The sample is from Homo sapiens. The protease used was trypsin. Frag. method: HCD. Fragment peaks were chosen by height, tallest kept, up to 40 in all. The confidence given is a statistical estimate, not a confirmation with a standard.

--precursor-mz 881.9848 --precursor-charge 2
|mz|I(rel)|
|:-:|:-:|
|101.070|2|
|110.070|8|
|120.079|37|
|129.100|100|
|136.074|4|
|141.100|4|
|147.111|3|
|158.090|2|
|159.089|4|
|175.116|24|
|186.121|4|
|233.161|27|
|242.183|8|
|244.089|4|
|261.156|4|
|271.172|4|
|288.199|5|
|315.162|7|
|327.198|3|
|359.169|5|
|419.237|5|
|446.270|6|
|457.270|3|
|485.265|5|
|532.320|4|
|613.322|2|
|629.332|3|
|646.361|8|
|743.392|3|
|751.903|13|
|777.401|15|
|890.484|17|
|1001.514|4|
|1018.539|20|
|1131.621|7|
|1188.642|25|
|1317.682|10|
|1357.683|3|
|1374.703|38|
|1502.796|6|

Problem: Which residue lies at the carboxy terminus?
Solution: Arginine, R.

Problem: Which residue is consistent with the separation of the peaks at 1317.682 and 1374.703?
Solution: A difference of 57.021 is observed; it matches glycine (G), residue mass 57.021.

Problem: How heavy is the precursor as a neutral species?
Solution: 1761.955 Da, from (m/z − 1.00728) × 2.

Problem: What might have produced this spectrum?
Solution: FLKGEGLQLMNLMLR
Chance of being right: 90%

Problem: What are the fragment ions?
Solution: 101.070 -> imm(Q); 120.079 -> imm(F); 158.090 -> y1-NH3; 175.116 -> y1; 186.121 -> int(KG); 233.161 -> a2; 242.183 -> int(LK); 244.089 -> int(GEG); 261.156 -> b2; 271.172 -> y2-NH3; 288.199 -> y2; 315.162 -> int(KGE); 359.169 -> int(LMN); 419.237 -> y3; 446.270 -> b4; 485.265 -> b9-NH3++; 532.320 -> y4; 629.332 -> y5-NH3; 646.361 -> y5; 743.392 -> y13-NH3++; 751.903 -> y13++; 777.401 -> y6; 890.484 -> y7; 1001.514 -> y8-NH3; 1018.539 -> y8; 1131.621 -> y9; 1188.642 -> y10; 1317.682 -> y11; 1357.683 -> y12-NH3; 1374.703 -> y12; 1502.796 -> y13

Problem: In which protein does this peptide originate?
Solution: Beta-catenin-like protein 1 (CTNNBL1, Q8WYA6), residues 330 to 344.

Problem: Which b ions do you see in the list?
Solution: b2 and b4.

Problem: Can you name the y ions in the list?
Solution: y1, y2, y3, y4, y5, y6, y7, y8, y9, y10, y11, y12 and y13.

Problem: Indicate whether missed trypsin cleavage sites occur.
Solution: 1, located after K3.